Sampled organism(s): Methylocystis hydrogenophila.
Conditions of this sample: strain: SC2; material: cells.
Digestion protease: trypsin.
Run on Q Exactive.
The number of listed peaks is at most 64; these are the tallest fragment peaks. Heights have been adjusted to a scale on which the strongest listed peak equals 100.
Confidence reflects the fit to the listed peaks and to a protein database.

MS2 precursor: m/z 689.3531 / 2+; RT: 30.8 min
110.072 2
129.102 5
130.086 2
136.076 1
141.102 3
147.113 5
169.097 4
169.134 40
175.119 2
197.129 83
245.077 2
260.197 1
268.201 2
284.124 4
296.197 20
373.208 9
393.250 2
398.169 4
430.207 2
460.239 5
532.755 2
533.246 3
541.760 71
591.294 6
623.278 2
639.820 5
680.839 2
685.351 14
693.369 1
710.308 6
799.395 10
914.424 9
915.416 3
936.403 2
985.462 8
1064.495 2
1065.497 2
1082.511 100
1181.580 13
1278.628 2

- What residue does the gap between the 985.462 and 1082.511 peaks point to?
  Observed difference: 97.049. Matching residue: proline (P). Residue mass: 97.053.

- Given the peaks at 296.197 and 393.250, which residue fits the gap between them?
  Observed difference: 97.053. Matching residue: proline (P). Residue mass: 97.053.

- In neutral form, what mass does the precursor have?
  That works out to 1376.692 Da: (m/z − 1.00728) × 2.

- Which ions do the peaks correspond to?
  {"147.11": "y1", "373.21": "y3", "460.24": "y4", "685.35": "y6", "799.40": "y7", "914.42": "y8", "985.46": "y9", "1082.51": "y10", "541.76": "y10^2", "1181.58": "y11", "591.29": "y11^2", "1278.63": "y12", "639.82": "y12^2", "197.13": "b2", "296.20": "b3", "393.25": "b4", "129.10": "y1-18", "130.09": "y1-17", "1064.50": "y10-18", "532.76": "y10-18^2", "533.25": "y10-17^2", "169.13": "a2", "268.20": "a3", "680.84": "precursor-17^2", "141.10": "internal PA-28", "169.10": "internal PA", "284.12": "internal PAD", "398.17": "internal PADN", "623.28": "internal PADNPQ", "1065.50": "y10-18 13C"}

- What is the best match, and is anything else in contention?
  #1 VPVPADNPQSPEK - 99%

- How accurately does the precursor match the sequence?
  Since the calculated m/z is 689.3541, the error works out to -1.4 ppm.